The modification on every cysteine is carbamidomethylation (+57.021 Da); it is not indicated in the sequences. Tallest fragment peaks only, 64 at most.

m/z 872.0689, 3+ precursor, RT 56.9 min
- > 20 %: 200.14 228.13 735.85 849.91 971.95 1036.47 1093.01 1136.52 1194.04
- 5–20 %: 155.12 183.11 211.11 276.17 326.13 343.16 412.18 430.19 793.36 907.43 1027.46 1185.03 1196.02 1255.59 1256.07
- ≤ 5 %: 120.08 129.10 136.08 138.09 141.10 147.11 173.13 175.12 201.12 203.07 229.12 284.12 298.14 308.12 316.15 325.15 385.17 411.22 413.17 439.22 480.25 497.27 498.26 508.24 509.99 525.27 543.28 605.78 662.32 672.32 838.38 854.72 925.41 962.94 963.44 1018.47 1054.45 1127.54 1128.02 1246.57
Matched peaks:
| m/z | ion |
|---|---|
| 1054.45 | y9+ |
| 605.78 | y10++ +R |
| 662.32 | y11++ +L |
| 735.85 | y12++ +F |
| 793.36 | y13++ +D |
| 849.91 | y14++ +L |
| 907.43 | y15++ +D |
| 971.95 | y16++ +E |
| 1036.47 | y17++ +E |
| 1093.01 | y18++ +L |
| 1136.52 | y19++ +S |
| 1194.04 | y20++ +D |
| 228.13 | b2+ +NL |
| 343.16 | b3+ +D |
| 430.19 | b4+ +S |
| 543.28 | b5+ +L |
| 672.32 | b6+ +E |
| 838.38 | b14++ |
| 1127.54 | b19++ |
| 962.94 | y16-H2O++ |
| 963.44 | y16-NH3++ |
| 1027.46 | y17-H2O++ |
| 1128.02 | y19-NH3++ |
| 1185.03 | y20-H2O++ |
| 211.11 | b2-NH3+ |
| 325.15 | b3-H2O+ |
| 326.13 | b3-NH3+ |
| 412.18 | b4-H2O+ |
| 413.17 | b4-NH3+ |
| 525.27 | b5-H2O+ |
| 200.14 | a2+ |
| 173.13 | int(SL-CO) |
| 183.11 | int(SL-H2O) |
| 201.12 | int(SL) |
| 203.07 | int(DS) |
| 229.12 | int(LD) |
| 120.08 | imm F |
Possible identities:
1. NLDSLEEDLDFLRDQFTTTEVN: highly likely, 90%
Molecular formula: C112H172N28O44 | Calculated monoisotopic mass: 2613.2082 Da | Explained intensity: 86% | Species: Homo sapiens | Precursor neutral mass: 2613.185 Da | Residues the ladder does not order: N1-L2, Q15-T19, E20-N22

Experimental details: The sample was sourced from Homo sapiens. Fragmentation mode: HCD.